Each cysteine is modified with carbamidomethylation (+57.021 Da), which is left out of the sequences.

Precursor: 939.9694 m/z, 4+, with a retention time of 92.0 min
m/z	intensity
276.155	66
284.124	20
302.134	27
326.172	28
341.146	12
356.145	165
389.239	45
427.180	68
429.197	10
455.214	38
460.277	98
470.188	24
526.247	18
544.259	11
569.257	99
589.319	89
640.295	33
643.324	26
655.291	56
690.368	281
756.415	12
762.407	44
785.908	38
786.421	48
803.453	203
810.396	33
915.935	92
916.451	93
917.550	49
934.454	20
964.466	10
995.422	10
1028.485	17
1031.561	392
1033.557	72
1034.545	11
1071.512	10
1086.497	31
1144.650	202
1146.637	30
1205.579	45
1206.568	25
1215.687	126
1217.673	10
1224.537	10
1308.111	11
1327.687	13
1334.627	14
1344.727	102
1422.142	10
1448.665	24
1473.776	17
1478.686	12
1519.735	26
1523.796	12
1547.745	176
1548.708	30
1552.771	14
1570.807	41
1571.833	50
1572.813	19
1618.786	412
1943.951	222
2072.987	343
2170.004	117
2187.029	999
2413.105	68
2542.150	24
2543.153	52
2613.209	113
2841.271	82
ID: KKYGQSAGNVGDEGGVAPDIQ(deam)NPEEALDLITEAIEK (tentative, 55%) or KKYGQSAGNVGDEGGVAPDIQN(deam)PEEALDLITEAIEK (tentative, 40%) or KKYGQSAGNVGDEGGVAPDIQNPEEALDLITEAIEK with an M+1 precursor (doubtful, 5%)
Source protein: Enolase (SMACR_00379, A0A8S8ZQ61)
Protein positions: 199-234
Protein's organism: Sordaria macrospora
Measured neutral mass: 3755.848 Da
Fragment assignments for the first candidate: y2 = 276.155; y3 = 389.239; y4 = 460.277; y5 = 589.319; y6 = 690.368; y7 = 803.453; y9 = 1031.561; y10 = 1144.650; y11 = 1215.687; y12 = 1344.727; y13 = 1473.776; y14 = 1570.807; y14++ = 785.908; b10 = 1033.557; b12 = 1205.579; b13 = 1334.627; b15 = 1448.665; b16 = 1547.745; b17 = 1618.786; b19++ = 915.935; b20 = 1943.951; b21 = 2072.987; b22 = 2187.029; b24 = 2413.105; b25 = 2542.150; b26 = 2613.209; b28 = 2841.271; y7-NH3 = 786.421; y12-NH3 = 1327.687; b9-H2O = 916.451; b21-NH3++ = 1028.485; b22-NH3 = 2170.004; internal APD = 284.124; internal TEA = 302.134; internal PDI = 326.172; internal Q(deam)NP = 341.146; internal PEE = 356.145; internal PEEA = 427.180; internal EALD = 429.197; internal PDIQ(deam) = 455.214; internal Q(deam)NPE = 470.188; internal PDIQ(deam)N = 569.257; internal PEEALD = 655.291; b25 isotope = 2543.153

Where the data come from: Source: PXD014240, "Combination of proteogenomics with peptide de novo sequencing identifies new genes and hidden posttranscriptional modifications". The sample material stems from Sordaria macrospora. The digesting enzyme was trypsin.